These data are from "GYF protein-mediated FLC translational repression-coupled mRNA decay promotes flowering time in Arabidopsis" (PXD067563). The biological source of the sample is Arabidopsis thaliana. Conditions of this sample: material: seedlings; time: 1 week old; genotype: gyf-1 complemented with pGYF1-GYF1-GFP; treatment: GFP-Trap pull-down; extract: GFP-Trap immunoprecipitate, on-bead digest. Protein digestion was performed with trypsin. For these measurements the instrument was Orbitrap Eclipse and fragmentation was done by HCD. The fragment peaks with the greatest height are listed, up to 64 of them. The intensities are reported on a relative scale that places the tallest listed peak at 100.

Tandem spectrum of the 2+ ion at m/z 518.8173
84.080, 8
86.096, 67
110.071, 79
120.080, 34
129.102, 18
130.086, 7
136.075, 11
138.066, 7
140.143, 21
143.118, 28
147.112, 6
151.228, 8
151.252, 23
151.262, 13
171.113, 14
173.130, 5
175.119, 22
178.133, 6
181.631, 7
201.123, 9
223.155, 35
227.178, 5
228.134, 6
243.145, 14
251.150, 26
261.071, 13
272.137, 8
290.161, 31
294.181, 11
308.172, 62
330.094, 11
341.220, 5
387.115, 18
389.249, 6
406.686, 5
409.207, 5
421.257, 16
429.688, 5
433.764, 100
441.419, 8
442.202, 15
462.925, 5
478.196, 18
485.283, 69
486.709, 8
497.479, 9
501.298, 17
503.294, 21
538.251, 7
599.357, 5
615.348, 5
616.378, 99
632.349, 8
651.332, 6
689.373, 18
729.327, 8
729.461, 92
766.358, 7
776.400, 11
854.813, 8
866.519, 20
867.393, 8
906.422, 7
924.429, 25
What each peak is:
y1 +R: 175.119
y3 +LT: 389.249
y4 +N: 503.294
y5 +I: 616.378
y6 +I: 729.461
y7 +H: 866.519
y7++: 433.764
b2 +GI: 171.113
b3 +H: 308.172
b4 +I: 421.257
y4-H2O: 485.283
y4-H2O++: 243.145
b3-H2O: 290.161
a2: 143.118
internal IH-CO: 223.155
internal IN: 228.134
internal IH: 251.150
internal IIN: 341.220
imm L/I: 86.096
imm H: 110.071
Potential peptides:
- GIHIINLTR	99%
Chemical formula: C46H81N15O12 | Mass error: +1.1 ppm | Intensity explained: 64% | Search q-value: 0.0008 | Source protein: Small ribosomal subunit protein uS2c (rps2, P56797) | Protein positions: 41-49 | Taxon: Arabidopsis thaliana | Observed mass: 1035.620 Da